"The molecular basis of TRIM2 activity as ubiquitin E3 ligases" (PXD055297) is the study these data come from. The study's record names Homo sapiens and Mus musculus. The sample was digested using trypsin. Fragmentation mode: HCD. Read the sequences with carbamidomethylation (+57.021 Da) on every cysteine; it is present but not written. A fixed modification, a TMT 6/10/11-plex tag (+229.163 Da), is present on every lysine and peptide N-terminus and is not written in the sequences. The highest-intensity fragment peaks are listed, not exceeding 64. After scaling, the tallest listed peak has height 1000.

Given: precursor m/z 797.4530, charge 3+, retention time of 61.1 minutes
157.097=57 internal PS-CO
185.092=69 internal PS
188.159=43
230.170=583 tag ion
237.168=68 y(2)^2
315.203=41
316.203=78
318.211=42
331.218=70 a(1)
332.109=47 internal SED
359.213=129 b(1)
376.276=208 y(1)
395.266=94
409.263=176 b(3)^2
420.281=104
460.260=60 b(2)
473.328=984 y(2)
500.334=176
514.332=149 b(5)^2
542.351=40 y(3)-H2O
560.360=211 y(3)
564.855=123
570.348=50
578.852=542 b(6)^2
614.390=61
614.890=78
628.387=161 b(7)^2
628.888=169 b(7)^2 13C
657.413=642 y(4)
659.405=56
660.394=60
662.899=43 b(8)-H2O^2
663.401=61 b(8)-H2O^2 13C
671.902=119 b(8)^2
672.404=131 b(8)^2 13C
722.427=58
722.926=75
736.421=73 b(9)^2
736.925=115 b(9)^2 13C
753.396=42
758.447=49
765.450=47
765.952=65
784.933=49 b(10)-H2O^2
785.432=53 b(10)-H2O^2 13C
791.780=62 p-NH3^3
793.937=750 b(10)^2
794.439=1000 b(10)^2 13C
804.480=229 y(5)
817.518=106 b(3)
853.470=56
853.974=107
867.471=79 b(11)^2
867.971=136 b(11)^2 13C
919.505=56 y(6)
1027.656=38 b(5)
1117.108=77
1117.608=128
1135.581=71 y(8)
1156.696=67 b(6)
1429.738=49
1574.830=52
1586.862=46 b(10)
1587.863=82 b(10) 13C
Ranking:
1. ETKPIEVSEDFPSPK | 0.99
Chemical formula: C100[13C]12H179N20[15N]3O33
Calculated monoisotopic mass: 2389.3349 Da
Precursor error: +0.9 ppm
Cleavages seen: 13 of 14
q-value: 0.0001
Protein: Protein C-mannosyl-transferase DPY19L3 (Dpy19l3, Q71B07)
Residues: 9-23
Organism: Mus musculus